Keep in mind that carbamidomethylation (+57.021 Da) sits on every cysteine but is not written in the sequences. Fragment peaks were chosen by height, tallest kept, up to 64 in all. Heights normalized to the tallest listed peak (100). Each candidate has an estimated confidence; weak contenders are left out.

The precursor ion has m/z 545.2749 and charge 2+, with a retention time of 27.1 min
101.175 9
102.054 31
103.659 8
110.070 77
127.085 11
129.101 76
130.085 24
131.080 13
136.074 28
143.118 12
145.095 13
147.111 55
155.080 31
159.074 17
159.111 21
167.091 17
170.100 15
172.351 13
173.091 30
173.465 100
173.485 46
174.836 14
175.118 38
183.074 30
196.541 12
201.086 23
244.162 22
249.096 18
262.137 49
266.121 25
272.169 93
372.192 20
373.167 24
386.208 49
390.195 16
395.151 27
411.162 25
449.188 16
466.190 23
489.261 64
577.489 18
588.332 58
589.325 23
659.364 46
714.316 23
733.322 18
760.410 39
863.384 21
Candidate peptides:
1. EAETAVVQDK (near certain)
Mass error: +0.3 ppm; Intensity explained: 38%; Bond coverage: 8 of 9; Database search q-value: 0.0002; Neutral mass: 1088.535 Da; Stretches of unproven order: E1-A2
Identified fragments:
101.175 9 unknown
102.054 31 a1
103.659 8 unknown
110.070 77 unknown
127.085 11 unknown
129.101 76 y1-H2O
130.085 24 y1-NH3
131.080 13 unknown
136.074 28 unknown
143.118 12 unknown
145.095 13 unknown
147.111 55 y1
155.080 31 unknown
159.074 17 unknown
159.111 21 unknown
167.091 17 unknown
170.100 15 unknown
172.351 13 unknown
173.091 30 a2
173.465 100 unknown
173.485 46 unknown
174.836 14 unknown
175.118 38 unknown
183.074 30 b2-H2O
196.541 12 unknown
201.086 23 b2
244.162 22 unknown
249.096 18 unknown
262.137 49 y2
266.121 25 unknown
272.169 93 unknown
372.192 20 unknown
373.167 24 y3-NH3
386.208 49 unknown
390.195 16 y3
395.151 27 unknown
411.162 25 unknown
449.188 16 unknown
466.190 23 unknown
489.261 64 y4
577.489 18 unknown
588.332 58 y5
589.325 23 unknown
659.364 46 y6
714.316 23 unknown
733.322 18 unknown
760.410 39 y7
863.384 21 unknown

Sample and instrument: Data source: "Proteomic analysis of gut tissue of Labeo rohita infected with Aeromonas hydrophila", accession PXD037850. Source species: Labeo rohita. Sample conditions: material: intestine tissue; treatment: vehicle (PBS injection); time: 48 hours post infection. The protease here was trypsin. Instrument: Orbitrap Fusion, HCD.